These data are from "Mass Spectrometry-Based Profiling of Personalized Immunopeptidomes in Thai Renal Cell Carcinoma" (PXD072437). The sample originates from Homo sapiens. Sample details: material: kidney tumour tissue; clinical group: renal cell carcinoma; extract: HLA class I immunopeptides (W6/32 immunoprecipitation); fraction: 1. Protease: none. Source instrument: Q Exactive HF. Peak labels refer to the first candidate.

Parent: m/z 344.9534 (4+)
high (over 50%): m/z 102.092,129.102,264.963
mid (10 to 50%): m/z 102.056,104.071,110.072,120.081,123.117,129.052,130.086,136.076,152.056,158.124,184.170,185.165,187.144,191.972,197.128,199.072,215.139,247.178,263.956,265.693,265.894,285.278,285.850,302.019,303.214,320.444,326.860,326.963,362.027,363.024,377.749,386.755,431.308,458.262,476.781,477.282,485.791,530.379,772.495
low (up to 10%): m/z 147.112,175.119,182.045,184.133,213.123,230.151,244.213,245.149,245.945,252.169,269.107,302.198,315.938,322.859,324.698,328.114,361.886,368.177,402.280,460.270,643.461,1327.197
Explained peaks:
129.10 y1-H2O+
431.31 y3+
530.38 y4+
377.75 y6-H2O++
303.21 y2+
130.09 y1-NH3+
772.50 y6+
265.69 y4++
386.76 y6++
102.06 Imm-E
458.26 b4+
147.11 y1+
460.27 y7++
213.12 b2-NH3+
643.46 y5+
230.15 b2+
Putative peptide: KTIDM(+15.99)ELVKRK
Assignment confidence: high
PTMs: oxidation on M5
Molecular formula: C59H109N17O18S
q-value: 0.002
From protein: Transforming growth factor beta-1 proprotein (TGFB1, P01137)
Protein positions: 34-44
Organism: Homo sapiens
Neutral mass: 1375.784 Da
Order not fixed by the main ion series: K1-T2, I3-D4